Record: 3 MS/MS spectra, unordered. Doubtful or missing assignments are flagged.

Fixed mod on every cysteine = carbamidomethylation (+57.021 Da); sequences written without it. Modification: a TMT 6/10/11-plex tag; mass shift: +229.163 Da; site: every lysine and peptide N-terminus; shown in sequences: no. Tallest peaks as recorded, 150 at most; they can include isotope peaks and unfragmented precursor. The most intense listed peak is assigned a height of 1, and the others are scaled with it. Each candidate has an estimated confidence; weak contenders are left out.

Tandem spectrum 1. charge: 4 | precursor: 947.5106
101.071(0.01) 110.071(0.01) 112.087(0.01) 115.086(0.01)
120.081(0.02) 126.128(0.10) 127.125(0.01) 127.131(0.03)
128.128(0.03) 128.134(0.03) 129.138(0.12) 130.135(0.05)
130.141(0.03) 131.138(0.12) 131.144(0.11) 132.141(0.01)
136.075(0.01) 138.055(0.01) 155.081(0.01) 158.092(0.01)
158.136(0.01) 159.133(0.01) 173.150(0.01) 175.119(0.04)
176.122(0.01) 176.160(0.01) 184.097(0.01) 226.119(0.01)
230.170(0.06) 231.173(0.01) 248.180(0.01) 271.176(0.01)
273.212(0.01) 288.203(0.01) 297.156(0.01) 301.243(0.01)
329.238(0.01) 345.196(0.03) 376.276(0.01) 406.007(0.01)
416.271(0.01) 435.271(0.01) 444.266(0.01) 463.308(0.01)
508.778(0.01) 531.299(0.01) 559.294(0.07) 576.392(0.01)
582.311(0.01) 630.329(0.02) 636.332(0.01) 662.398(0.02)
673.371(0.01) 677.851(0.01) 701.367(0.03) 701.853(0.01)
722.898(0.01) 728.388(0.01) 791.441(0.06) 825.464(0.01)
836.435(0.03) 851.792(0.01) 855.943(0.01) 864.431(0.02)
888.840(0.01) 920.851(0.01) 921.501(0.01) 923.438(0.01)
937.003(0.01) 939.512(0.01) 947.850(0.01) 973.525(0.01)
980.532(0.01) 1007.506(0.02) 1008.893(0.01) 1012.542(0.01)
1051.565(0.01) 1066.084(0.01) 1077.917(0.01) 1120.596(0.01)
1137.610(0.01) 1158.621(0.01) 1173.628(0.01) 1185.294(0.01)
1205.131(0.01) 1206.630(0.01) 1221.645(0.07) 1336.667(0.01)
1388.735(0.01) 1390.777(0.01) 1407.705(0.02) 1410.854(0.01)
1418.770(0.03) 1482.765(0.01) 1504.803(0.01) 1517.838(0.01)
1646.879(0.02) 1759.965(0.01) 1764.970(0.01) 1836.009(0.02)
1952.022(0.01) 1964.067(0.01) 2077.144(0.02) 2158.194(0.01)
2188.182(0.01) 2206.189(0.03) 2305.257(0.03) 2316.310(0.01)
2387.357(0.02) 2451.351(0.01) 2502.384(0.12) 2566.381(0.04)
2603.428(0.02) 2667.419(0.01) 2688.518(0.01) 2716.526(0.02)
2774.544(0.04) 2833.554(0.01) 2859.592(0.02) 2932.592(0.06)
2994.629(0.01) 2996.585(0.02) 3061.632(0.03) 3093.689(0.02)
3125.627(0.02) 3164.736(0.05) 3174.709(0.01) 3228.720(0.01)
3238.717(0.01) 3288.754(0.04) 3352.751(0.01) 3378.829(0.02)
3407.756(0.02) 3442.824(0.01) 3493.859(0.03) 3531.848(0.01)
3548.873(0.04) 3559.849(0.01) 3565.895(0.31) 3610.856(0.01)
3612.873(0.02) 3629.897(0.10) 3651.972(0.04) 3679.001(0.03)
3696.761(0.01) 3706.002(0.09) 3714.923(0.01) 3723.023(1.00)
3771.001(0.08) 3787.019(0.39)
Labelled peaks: prec = 3787.019; reporter ion = 131.138; b17-CH4SO = 2502.384; reporter ion = 129.138; reporter ion = 131.144; reporter ion = 126.128; b3 = 559.294; y10 = 1221.645; whole tag = 230.170; y6 = 791.441; b21-CH4SO = 2932.592; reporter ion = 130.135; y24-CH4SO = 3164.736; y1 = 175.119; b17 = 2566.381; b24-CH4SO = 3288.754; b22-CH4SO = 3061.632; a6 = 836.435; b5 = 701.367; y17 = 2206.189; b1 = 345.196; reporter ion = 130.141; reporter ion = 127.131; y18 = 2305.257; reporter ion = 128.134; b9-CH4SO = 1418.770; reporter ion = 128.128; b21 = 2996.585; b19-CH4SO = 2716.526; y16 = 2077.144; b22 = 3125.627; b11-CH4SO = 1646.879; y5 = 662.398; b4 = 630.329; b18-CH4SO = 2603.428; y12 = 1407.705; y8 = 1007.506; b16-CH4SO = 2387.357; imm F = 120.081; y21-CH4SO = 2859.592; y14 = 1836.009; y26-CH4SO = 3378.829; y23-CH4SO = 3093.689; b6 = 864.431; reporter ion = 127.125; b24 = 3352.751; b15-CH4SO = 2316.310; y11 = 1336.667; b23-CH4SO = 3174.709; b2 = 444.266; imm Y = 136.075; y13 = 1764.970; b9 = 1482.765; y15 = 1964.067; y9 = 1120.596; b10-CH4SO = 1517.838; b12-CH4SO = 1759.965; y24 = 3228.720; b18 = 2667.419; b13 = 1952.022; a2 = 416.271; y26 = 3442.824; b11^2 = 855.943; b23 = 3238.717; y2-NH3 = 271.176; reporter ion isotope = 132.141; y17-H2O = 2188.182; whole tag isotope = 231.173; b16 = 2451.351; y1 isotope = 176.122; y2 = 288.203; a3 = 531.299; y1-NH3 = 158.092; y3 = 435.271; a5 = 673.371; y15-H2O^2 = 973.525; imm Q = 101.071; imm R-NH3 = 112.087
Suggested sequence: DVDAAYM(+15.99)NKVELQAKADTLTDEINFLR (near certain)

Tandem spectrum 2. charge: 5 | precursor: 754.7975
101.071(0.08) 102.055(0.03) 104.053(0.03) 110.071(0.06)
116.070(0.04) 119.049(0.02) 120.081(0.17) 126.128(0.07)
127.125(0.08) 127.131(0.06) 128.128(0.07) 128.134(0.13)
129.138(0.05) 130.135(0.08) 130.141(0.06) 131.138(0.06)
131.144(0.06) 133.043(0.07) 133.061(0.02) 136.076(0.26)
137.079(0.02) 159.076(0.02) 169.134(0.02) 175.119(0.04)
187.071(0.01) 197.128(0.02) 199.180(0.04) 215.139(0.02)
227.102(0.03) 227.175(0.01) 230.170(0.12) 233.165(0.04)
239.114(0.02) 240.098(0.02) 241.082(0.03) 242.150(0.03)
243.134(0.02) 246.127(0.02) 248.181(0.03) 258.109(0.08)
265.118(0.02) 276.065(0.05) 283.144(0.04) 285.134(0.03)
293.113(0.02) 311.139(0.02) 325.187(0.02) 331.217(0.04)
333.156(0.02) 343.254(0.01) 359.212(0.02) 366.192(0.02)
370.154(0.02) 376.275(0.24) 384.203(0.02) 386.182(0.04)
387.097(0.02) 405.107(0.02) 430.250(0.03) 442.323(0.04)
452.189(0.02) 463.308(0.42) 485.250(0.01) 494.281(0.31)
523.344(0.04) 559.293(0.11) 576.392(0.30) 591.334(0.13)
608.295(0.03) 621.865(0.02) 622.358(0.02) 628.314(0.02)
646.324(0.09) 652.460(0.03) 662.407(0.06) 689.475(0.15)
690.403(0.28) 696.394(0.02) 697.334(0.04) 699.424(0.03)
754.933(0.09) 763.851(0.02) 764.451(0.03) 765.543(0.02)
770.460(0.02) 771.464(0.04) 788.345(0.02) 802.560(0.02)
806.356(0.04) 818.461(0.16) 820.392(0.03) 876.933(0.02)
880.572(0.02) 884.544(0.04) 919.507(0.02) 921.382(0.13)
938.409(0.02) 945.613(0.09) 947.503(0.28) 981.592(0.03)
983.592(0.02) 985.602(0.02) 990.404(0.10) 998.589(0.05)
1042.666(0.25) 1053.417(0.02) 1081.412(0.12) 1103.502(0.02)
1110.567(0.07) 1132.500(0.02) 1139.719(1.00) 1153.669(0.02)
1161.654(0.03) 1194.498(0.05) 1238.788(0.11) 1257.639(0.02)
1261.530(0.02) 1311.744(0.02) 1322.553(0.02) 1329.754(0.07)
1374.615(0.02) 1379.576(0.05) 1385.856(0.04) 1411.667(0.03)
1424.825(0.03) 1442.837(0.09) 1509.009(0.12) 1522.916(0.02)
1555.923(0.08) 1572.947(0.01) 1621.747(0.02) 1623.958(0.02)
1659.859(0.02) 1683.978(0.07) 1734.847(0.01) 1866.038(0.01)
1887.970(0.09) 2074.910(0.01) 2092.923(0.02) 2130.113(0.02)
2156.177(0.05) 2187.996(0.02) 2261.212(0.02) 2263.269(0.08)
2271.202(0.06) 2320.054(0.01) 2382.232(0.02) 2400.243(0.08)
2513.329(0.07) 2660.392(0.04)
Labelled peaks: y6 = 1139.719; b2 = 494.281; b6 = 947.503; b4 = 690.403; imm Y = 136.076; y5 = 1042.666; y1 = 376.275; imm F = 120.081; b5 = 818.461; reporter ion = 128.134; b3 = 591.334; whole tag = 230.170; y7 = 1238.788; y4 = 945.613; reporter ion = 127.125; QE internal = 258.109; y16 = 2400.243; imm Q = 101.071; reporter ion = 130.135; reporter ion = 128.128; imm C(cam) = 133.043; b7 = 1110.567; y17 = 2513.329; reporter ion = 126.128; reporter ion = 127.131; reporter ion = 131.144; y15 = 2271.202; reporter ion = 130.141; a4 = 662.407; reporter ion = 131.138; imm H = 110.071; DC internal = 276.065; reporter ion = 129.138; y14 = 2156.177; THF internal = 386.182; YF-CO internal = 283.144; y8 = 1385.856; b1 = 331.217; y18 = 2660.392; PPPKD internal = 764.451; HF internal = 285.134; imm E = 102.055; imm M = 104.053; IQ internal = 242.150; EY-CO internal = 265.118; y9 = 1522.916; a6 = 919.507; imm Y isotope = 137.079; TH internal = 239.114; YF internal = 311.139; EDC internal = 405.107; EY internal = 293.113; LE-CO internal = 215.139; QE-H2O internal = 240.098; LE internal = 243.134; HFV internal = 384.203; PVQ internal = 325.187; PV internal = 197.128; PV-CO internal = 169.134; y16-H2O = 2382.232; MTH internal = 370.154; y10 = 1623.958; EDC-H2O internal = 387.097; b8 = 1257.639; THFV internal = 485.250; y12-NH3 = 1866.038
Suggested sequence: TYPVQEYFLEDCIQMTHFVPPPKDK (near certain)
Taxon: Homo sapiens

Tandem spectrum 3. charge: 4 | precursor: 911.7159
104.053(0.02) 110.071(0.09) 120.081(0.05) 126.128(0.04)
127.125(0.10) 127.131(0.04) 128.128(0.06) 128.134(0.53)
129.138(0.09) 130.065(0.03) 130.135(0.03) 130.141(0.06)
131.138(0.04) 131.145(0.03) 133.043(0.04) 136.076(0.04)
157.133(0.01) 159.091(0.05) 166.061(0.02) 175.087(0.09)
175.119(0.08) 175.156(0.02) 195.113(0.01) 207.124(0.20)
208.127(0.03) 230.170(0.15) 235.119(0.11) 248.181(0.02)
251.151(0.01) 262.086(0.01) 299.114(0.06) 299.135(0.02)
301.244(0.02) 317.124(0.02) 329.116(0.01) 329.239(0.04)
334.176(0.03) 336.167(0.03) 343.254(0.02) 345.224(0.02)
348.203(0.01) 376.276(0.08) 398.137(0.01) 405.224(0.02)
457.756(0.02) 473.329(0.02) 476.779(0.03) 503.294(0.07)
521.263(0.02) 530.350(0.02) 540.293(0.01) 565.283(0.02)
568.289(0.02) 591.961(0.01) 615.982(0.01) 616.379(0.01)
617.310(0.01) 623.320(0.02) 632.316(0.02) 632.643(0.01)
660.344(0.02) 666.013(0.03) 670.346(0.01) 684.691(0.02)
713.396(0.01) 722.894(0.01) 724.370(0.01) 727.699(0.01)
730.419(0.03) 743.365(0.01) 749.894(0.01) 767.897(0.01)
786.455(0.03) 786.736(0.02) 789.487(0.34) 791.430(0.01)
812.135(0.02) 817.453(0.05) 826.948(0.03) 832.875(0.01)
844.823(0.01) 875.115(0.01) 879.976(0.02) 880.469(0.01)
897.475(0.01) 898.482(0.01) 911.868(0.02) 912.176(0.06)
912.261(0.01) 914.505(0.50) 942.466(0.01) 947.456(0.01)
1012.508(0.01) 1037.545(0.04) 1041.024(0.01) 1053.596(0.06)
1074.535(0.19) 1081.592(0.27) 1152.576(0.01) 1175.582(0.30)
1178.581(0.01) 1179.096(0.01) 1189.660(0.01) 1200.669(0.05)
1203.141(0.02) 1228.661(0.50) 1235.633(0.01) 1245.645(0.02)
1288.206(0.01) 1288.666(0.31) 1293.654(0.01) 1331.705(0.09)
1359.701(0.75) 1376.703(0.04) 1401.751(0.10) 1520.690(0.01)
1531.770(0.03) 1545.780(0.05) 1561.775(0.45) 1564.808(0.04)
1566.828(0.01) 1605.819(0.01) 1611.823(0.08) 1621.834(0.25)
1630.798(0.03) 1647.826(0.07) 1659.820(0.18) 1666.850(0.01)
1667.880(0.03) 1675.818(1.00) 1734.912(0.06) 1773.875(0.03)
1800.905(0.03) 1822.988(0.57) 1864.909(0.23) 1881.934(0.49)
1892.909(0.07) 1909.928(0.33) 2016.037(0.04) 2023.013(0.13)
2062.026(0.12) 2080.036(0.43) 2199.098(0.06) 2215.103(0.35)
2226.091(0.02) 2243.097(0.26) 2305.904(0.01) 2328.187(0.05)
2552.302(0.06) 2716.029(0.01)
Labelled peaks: b9 = 1675.818; b7 = 1359.701; reporter ion = 128.134; b6 = 1228.661; y9 = 914.505; a11 = 1881.934; b8 = 1561.775; b13 = 2080.036; a14 = 2215.103; b3 = 789.487; b11 = 1909.928; y12 = 1288.666; y11 = 1175.582; b5 = 1081.592; b14 = 2243.097; y15 = 1621.834; PH-CO internal = 207.124; y10 = 1074.535; whole tag = 230.170; b12 = 2023.013; b13-H2O = 2062.026; PH internal = 235.119; reporter ion = 127.125; y13 = 1401.751; a7 = 1331.705; reporter ion = 129.138; imm H = 110.071; y1 = 175.119; a9 = 1647.826; y5 = 503.294; b11-NH3 = 1892.909; b17-H2O = 2552.302; reporter ion = 128.128; y16 = 1734.912; reporter ion = 130.141; a5 = 1053.596; imm W = 159.091; y8 = 817.453; imm F = 120.081; a6 = 1200.669; reporter ion = 131.138; imm Y = 136.076; y14 = 1564.808; reporter ion = 126.128; imm C(cam) = 133.043; reporter ion = 127.131; reporter ion = 130.135; reporter ion = 131.145; y7 = 730.419; b4^2 = 476.779; LGY internal = 334.176; PH-CO internal isotope = 208.127; y9^2 = 457.756; y3 = 345.224; W(+15.99)N internal = 317.124; PHLG internal = 405.224; imm M = 104.053; PSN internal = 299.135; PHLGY internal = 568.289; PHL internal = 348.203; TC internal = 262.086; HL internal = 251.151; y7-NH3 = 713.396; y6 = 616.379; y9-NH3 = 897.475
Suggested sequence: SKDYEFMW(+15.99)NPHLGYILTCPSNLGTGLR (toss-up); SKDYEFMWNPH(+15.99)LGYILTCPSNLGTGLR (long shot); SKDYEFM(+15.99)WNPHLGYILTCPSNLGTGLR (long shot); SKDYEFMWNP(+15.99)HLGYILTCPSNLGTGLR (long shot)
Taxon: Homo sapiens

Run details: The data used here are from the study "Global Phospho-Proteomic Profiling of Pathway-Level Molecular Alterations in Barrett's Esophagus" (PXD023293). Sample species: Homo sapiens. The proteins had been digested by trypsin. The mass spectrometer was Q Exactive HF-X. Fragments with a clear isotope pattern were recalculated as singly charged ions.